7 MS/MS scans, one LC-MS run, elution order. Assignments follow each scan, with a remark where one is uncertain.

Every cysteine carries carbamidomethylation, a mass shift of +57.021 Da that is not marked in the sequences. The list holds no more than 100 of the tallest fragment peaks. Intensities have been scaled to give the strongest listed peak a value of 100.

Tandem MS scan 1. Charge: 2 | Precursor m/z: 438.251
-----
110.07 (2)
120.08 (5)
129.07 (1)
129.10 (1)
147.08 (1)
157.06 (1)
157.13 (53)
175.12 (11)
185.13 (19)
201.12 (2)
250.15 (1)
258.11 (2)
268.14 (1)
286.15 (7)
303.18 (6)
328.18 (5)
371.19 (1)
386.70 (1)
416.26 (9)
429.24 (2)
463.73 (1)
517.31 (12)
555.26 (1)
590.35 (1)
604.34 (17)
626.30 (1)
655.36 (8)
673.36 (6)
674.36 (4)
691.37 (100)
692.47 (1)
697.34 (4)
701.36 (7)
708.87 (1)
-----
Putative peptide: ALSSTIQR - 99%
Chemical formula: C36H66N12O13 | Theoretical neutral mass: 874.4872 Da | Measured neutral mass: 874.487 Da
Fragment annotation: 157.13 a2, 175.12 y1, 185.13 b2, 201.12 internal LS, 250.15 y4-H2O^2, 286.15 y2-NH3, 303.18 y2, 416.26 y3, 429.24 parent-H2O^2, 517.31 y4, 604.34 y5, 673.36 y6-H2O, 691.37 y6

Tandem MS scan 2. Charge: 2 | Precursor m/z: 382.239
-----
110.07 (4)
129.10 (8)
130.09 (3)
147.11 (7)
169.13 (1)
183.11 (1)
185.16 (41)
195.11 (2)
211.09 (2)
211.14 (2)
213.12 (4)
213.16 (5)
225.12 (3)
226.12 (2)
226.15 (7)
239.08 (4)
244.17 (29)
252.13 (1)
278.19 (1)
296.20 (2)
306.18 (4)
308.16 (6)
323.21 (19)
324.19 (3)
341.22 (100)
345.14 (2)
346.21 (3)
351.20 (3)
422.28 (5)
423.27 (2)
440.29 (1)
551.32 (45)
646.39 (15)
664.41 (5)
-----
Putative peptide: (ac)-GIIPPPK - 55%; else VLAAVYK - 20%; else VLFTVGK - 10%; else VLALGYK - 5%
Measured neutral mass: 762.463 Da
Fragment annotation (first sequence): 129.10 y1-H2O, 130.09 y1-NH3, 147.11 y1, 195.11 b2-H2O, 211.14 internal IP, 213.12 b2, 226.15 y2-H2O, 244.17 y2, 323.21 y3-H2O, 324.19 y3-NH3, 341.22 y3

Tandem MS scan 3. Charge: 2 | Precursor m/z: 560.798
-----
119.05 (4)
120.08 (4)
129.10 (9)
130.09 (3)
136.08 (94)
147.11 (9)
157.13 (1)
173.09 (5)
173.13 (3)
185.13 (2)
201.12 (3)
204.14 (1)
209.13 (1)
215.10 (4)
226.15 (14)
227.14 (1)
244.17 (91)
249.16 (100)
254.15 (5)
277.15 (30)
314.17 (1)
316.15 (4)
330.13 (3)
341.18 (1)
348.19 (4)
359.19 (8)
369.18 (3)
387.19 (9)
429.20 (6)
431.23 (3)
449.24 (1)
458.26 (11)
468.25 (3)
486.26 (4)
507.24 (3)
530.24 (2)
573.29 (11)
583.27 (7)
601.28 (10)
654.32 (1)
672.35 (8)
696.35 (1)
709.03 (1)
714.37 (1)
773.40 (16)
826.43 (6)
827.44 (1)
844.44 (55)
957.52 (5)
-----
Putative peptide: YLATVDVDPK - 99%
Chemical formula: C51H81N11O17 | Theoretical neutral mass: 1119.5812 Da | Measured neutral mass: 1119.581 Da
Fragment annotation: 129.10 y1-H2O, 130.09 y1-NH3, 136.08 imm Y, 147.11 y1, 157.13 internal LA-CO, 173.09 internal AT, 173.13 internal TV-CO, 185.13 internal LA, 201.12 internal TV, 215.10 internal VD, 226.15 y2-H2O, 227.14 y2-NH3, 244.17 y2, 249.16 a2, 277.15 b2, 314.17 internal VDV, 316.15 internal TVD, 330.13 internal DVD, 341.18 y3-H2O, 348.19 b3, 359.19 y3, 387.19 internal ATVD, 429.20 internal VDVD, 431.23 b4-H2O, 449.24 b4, 458.26 y4, 573.29 y5, 672.35 y6, 773.40 y7, 826.43 y8-H2O, 844.44 y8, 957.52 y9

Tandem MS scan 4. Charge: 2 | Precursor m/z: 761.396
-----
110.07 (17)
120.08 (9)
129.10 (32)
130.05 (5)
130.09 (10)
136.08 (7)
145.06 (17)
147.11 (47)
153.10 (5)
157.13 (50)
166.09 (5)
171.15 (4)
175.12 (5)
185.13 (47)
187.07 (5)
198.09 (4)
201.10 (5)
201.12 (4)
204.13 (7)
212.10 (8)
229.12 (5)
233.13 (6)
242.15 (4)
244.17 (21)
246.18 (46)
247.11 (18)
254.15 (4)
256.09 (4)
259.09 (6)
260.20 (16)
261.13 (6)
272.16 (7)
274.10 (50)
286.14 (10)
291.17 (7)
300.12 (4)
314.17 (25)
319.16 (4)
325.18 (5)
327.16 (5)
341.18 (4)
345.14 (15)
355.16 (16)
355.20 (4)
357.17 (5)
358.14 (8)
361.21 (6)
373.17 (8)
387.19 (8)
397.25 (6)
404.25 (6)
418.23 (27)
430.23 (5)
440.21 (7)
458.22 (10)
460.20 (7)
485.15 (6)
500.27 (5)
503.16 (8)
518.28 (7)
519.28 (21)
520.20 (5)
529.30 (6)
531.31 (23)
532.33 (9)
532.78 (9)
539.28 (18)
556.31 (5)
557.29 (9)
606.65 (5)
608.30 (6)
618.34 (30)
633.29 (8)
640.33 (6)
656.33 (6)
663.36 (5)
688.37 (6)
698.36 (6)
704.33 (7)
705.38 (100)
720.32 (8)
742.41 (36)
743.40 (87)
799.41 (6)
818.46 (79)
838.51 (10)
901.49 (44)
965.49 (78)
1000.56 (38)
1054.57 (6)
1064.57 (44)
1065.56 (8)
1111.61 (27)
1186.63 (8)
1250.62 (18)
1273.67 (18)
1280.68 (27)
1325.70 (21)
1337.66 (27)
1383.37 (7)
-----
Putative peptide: LASGEVM(ox)ISSLGDVK - 99%
Chemical formula: C64H112N16O24S | Theoretical neutral mass: 1520.7756 Da | Measured neutral mass: 1520.777 Da
Fragment annotation: 129.10 y1-H2O, 130.09 y1-NH3, 145.06 internal SG, 147.11 y1, 157.13 a2, 185.13 b2, 187.07 internal GE, 201.12 internal IS, 229.12 internal EV, 233.13 internal M(ox)I-CO, 244.17 a3, 246.18 y2, 247.11 internal VM(ox), 254.15 b3-H2O, 256.09 internal SGE-H2O, 261.13 internal M(ox)I, 272.16 b3, 274.10 internal SGE, 286.14 internal GEV, 345.14 internal ASGE, 361.21 y3, 373.17 internal SGEV, 418.23 y4, 430.23 a5, 440.21 b5-H2O, 458.22 b5, 529.30 a6, 531.31 y5, 532.78 y10^2, 539.28 b6-H2O, 557.29 b6, 618.34 y6, 640.33 b7-CH4SO, 704.33 b7, 705.38 y7, 799.41 b8-H2O, 818.46 y8, 901.49 y9-CH4SO, 965.49 y9, 1000.56 y10-CH4SO, 1064.57 y10, 1186.63 y12-CH4SO, 1250.62 y12, 1337.66 y13

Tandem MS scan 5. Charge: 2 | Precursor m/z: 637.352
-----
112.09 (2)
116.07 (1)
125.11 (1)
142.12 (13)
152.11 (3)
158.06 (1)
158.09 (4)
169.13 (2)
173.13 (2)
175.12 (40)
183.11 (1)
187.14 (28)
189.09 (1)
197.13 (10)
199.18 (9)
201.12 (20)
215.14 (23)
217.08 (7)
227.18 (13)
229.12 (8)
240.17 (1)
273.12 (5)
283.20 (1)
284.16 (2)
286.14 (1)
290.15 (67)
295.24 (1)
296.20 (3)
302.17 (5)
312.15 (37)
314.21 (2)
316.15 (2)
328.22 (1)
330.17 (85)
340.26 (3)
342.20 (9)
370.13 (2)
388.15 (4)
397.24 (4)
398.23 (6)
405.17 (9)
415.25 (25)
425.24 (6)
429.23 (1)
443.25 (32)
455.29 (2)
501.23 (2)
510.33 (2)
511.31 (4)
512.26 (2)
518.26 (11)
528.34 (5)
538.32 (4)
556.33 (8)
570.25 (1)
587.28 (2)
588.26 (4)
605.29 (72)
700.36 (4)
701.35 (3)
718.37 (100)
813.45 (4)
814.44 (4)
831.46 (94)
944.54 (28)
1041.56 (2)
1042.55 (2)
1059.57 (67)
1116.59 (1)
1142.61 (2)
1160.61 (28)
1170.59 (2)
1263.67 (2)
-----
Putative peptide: ITDILLSLDDR - 99%
Chemical formula: C55H96N14O20 | Theoretical neutral mass: 1272.6925 Da | Measured neutral mass: 1272.689 Da
Fragment annotation: 112.09 imm R-NH3, 158.09 y1-NH3, 173.13 internal LS-CO, 175.12 y1, 183.11 internal LS-H2O, 187.14 a2, 189.09 internal TD-CO, 197.13 b2-H2O, 199.18 internal IL-CO, 201.12 internal LS, 215.14 b2, 217.08 internal TD, 227.18 internal IL, 229.12 internal DI, 273.12 y2-NH3, 290.15 y2, 296.20 internal LLS-H2O, 302.17 a3, 312.15 b3-H2O, 314.21 internal LLS, 316.15 internal SLD, 330.17 b3, 340.26 internal ILL, 342.20 internal DIL, 388.15 y3-NH3, 405.17 y3, 415.25 a4, 425.24 b4-H2O, 429.23 internal LSLD, 443.25 b4, 455.29 internal DILL, 501.23 y4-NH3, 518.26 y4, 528.34 a5, 538.32 b5-H2O, 556.33 b5, 587.28 y5-H2O, 588.26 y5-NH3, 605.29 y5, 700.36 y6-H2O, 718.37 y6, 813.45 y7-H2O, 814.44 y7-NH3, 831.46 y7, 944.54 y8, 1041.56 y9-H2O, 1042.55 y9-NH3, 1059.57 y9, 1142.61 y10-H2O, 1160.61 y10

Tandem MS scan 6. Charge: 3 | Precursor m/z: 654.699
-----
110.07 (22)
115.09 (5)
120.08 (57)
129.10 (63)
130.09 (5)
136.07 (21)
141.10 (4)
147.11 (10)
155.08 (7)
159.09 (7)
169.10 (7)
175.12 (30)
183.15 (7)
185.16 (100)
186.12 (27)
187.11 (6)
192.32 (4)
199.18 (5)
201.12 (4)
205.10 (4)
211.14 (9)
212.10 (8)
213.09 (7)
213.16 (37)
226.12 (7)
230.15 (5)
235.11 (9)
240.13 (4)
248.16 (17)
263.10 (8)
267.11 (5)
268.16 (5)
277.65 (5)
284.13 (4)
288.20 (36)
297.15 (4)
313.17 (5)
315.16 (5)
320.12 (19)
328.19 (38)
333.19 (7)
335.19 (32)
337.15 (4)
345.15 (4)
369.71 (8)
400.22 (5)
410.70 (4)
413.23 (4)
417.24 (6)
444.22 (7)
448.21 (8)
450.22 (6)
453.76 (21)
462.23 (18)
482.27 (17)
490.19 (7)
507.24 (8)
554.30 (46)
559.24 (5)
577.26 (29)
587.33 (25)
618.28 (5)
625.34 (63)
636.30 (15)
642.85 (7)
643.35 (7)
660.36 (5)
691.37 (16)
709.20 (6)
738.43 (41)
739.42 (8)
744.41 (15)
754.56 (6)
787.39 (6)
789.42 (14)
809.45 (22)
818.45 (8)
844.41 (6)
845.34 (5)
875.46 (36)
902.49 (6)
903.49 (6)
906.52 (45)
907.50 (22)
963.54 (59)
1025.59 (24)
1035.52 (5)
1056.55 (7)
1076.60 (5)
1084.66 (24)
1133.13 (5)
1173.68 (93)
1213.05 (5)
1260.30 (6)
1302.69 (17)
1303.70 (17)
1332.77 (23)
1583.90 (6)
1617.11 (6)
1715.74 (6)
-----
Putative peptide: LVDFGKEPLGPALAHELR - 99%
Chemical formula: C90H144N24O25 | Theoretical neutral mass: 1961.0734 Da | Measured neutral mass: 1961.075 Da
Fragment annotation: 110.07 imm H, 120.08 imm F, 141.10 internal PA-CO, 155.08 internal GP, 169.10 internal PA, 175.12 y1, 183.15 internal PL-CO, 185.16 a2, 186.12 internal GK, 205.10 internal FG, 211.14 internal PL, 213.16 b2, 226.12 internal GPA, 235.11 internal DF-CO, 263.10 internal DF, 267.11 internal HE, 268.16 internal PLG, 277.65 y4^2, 288.20 y2, 297.15 internal GKE-H2O, 313.17 y5^2, 315.16 internal GKE, 320.12 internal DFG, 328.19 b3, 333.19 internal FGK, 369.71 y6^2, 400.22 y3-NH3, 417.24 y3, 453.76 y8^2, 482.27 y9^2, 554.30 y4, 587.33 y11^2, 625.34 y5, 642.85 y12-H2O^2, 643.35 b6-NH3, 660.36 b6, 738.43 y6, 744.41 y14^2, 789.42 b7, 809.45 y7, 875.46 y16^2, 906.52 y8, 963.54 y9, 1056.55 b10, 1076.60 y10, 1173.68 y11, 1302.69 y12, 1303.70 y12 iso1

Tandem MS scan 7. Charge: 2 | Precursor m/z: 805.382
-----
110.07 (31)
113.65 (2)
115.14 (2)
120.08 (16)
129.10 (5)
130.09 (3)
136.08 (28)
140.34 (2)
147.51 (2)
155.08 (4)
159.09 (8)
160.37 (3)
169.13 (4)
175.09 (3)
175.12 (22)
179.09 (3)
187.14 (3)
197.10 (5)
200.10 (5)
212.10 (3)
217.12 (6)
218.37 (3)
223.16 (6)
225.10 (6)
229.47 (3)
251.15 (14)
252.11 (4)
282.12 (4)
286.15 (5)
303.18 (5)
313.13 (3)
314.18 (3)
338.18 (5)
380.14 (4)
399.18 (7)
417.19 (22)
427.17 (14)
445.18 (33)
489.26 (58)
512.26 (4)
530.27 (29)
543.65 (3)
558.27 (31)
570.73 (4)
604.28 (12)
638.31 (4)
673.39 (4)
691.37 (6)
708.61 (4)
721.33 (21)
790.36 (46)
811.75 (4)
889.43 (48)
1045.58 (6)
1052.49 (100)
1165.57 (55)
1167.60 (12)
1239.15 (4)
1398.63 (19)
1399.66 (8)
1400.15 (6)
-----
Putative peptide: YGSHLYVWDWQR - 99%
Chemical formula: C77H100N20O19 | Theoretical neutral mass: 1608.7474 Da | Measured neutral mass: 1608.749 Da
Fragment annotation: 110.07 imm H, 136.08 imm Y, 159.09 imm W, 175.12 y1, 197.10 internal SH-CO, 223.16 internal HL-CO, 225.10 internal SH, 251.15 internal HL, 282.12 internal GSH, 286.15 y2-NH3, 303.18 y2, 338.18 internal SHL, 417.19 a4, 427.17 b4-H2O, 445.18 b4, 489.26 y3, 530.27 a5, 558.27 b5, 604.28 y4, 721.33 b6, 790.36 y5, 889.43 y6, 1052.49 y7, 1165.57 y8

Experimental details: Sample species: Homo sapiens. The method of fragmentation was HCD.